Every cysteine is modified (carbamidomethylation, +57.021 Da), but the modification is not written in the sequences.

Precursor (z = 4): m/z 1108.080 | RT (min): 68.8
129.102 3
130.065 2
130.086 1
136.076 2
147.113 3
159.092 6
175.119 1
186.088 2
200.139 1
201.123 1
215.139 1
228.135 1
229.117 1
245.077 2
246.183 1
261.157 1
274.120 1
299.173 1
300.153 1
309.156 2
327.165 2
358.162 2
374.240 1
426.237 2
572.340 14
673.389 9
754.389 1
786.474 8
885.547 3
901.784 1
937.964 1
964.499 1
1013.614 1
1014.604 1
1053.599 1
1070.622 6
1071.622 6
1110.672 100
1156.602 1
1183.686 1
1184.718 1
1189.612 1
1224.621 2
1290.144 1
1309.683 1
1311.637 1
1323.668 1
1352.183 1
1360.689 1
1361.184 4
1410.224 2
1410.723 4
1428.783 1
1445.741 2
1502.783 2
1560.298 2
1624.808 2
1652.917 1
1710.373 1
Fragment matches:
- 147.113: y1 +K
- 246.183: y2 +V
- 374.240: y3 +Q
- 572.340: y5 +PT
- 673.389: y6 +T
- 786.474: y7 +L
- 885.547: y8 +V
- 1070.622: y10 +GQ
- 274.120: b2 +WS
- 129.102: y1-H2O
- 130.086: y1-NH3
- 1053.599: y10-NH3
- 228.135: int GVA
- 299.173: int LGQ
- 309.156: int PTQ-H2O
- 327.165: int PTQ
- 358.162: int EVE
- 426.237: int PTQV
- 136.076: Imm-Y
- 159.092: Imm-W
- 1071.622: y10 isotope
Call: WSGPLSLQEVEERPQHPLQVTYSGVALDELGQVLTPTQVK (confidence 90%)
PTMs: none | Calculated mass: 4428.2965 Da | Intensity explained: 33% | Bond coverage: 9 of 39 | Organism: Oryctolagus cuniculus | Precursor neutral mass: 4428.291 Da

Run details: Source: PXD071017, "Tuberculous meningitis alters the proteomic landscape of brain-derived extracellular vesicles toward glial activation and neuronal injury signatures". Species of origin: Oryctolagus cuniculus. The sample: material: brain-derived extracellular vesicles. Digestion of the proteins employed trypsin. The instrument used was Orbitrap Exploris 240.